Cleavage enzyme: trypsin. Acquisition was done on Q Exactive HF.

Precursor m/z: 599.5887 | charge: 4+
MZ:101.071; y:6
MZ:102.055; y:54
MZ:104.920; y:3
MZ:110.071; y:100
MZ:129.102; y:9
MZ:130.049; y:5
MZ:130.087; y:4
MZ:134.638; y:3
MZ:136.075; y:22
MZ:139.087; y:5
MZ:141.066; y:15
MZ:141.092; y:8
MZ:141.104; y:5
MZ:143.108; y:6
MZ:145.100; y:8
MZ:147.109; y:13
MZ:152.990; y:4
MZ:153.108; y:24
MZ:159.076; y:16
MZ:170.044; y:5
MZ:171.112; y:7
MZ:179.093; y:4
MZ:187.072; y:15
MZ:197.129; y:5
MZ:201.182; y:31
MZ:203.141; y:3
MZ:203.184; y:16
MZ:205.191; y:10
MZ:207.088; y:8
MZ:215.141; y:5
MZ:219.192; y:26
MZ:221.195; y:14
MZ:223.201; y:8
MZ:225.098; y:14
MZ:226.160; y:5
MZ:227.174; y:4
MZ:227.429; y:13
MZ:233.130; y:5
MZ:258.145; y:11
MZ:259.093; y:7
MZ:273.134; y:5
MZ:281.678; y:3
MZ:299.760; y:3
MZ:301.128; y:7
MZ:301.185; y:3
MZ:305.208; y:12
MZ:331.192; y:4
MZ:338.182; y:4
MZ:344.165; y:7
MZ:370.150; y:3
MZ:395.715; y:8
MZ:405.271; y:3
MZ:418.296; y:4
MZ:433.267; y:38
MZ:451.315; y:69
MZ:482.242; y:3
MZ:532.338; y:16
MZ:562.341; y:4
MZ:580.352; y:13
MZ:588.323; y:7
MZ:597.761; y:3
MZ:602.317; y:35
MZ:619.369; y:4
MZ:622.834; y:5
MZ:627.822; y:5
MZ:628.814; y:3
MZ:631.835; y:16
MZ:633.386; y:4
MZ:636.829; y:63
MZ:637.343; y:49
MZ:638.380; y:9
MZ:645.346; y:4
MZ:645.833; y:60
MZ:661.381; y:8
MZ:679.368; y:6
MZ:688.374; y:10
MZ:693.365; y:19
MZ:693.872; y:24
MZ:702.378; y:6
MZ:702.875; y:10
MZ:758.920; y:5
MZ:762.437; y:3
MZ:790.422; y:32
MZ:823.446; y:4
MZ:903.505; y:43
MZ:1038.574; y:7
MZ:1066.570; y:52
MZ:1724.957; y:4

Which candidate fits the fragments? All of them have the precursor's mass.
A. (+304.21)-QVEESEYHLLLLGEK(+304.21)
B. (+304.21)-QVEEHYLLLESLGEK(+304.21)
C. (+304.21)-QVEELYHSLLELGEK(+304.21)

Candidate C. Number of matched b and y ions: 8 for A, 9 for B and 14 for C.

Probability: 0.99
Labelled peaks:
m/z 451.315: y1+
m/z 226.160: y1++
m/z 580.352: y2+
m/z 433.267: b1+
m/z 532.338: b2+
m/z 661.381: b3+
m/z 790.422: b4+
m/z 903.505: b5+
m/z 1066.570: b6+
m/z 602.317: b7++
m/z 645.833: b8++
m/z 702.378: b9++
m/z 758.920: b10++
m/z 823.446: b11++
m/z 562.341: y2-H2O+
m/z 281.678: y2-H2O++
m/z 619.369: y3-H2O+
m/z 636.829: b8-H2O++
m/z 693.365: b9-H2O++
m/z 693.872: b9-NH3++
m/z 405.271: a1+
m/z 633.386: a3+
m/z 1038.574: a6+
m/z 159.076: int. GE-CO
m/z 171.112: int. LG
m/z 187.072: int. GE
m/z 207.088: int. HS-H2O
m/z 225.098: int. HS
m/z 227.174: int. LL
m/z 259.093: int. EE
m/z 273.134: int. YH-CO
m/z 301.128: int. YH
m/z 338.182: int. HSL
m/z 101.071: immonium Q
m/z 102.055: immonium E
m/z 110.071: immonium H
m/z 136.075: immonium Y
m/z 702.875: b9++ M+1